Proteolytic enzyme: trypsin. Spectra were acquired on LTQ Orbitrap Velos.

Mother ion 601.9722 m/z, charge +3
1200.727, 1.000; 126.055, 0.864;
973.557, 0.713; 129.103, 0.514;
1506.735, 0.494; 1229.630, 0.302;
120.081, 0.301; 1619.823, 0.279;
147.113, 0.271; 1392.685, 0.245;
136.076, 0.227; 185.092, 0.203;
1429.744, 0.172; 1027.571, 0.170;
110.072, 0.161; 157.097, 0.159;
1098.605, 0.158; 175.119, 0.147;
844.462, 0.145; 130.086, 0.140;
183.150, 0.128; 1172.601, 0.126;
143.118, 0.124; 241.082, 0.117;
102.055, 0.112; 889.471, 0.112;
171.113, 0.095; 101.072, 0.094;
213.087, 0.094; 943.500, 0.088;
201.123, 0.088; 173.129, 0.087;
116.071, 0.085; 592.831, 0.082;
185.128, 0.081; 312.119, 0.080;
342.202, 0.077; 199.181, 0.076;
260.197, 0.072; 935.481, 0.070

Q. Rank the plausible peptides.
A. SPINYGPWSKEEIQR
Certainty: 0.99

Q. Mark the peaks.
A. 1506.735 = y12, 1229.630 = y10, 1619.823 = y13, 1392.685 = y11, 136.076 = Imm-Y, 185.092 = b2, 157.097 = a2, 175.119 = y1, 1172.601 = y9, 102.055 = Imm-E, 889.471 = y7, 101.072 = Imm-Q

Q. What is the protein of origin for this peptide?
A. Transcription termination factor 1 (TTF1, R4GLV7), residues 501 to 515.

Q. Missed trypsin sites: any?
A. No cut occurred after K10, so the count is 1.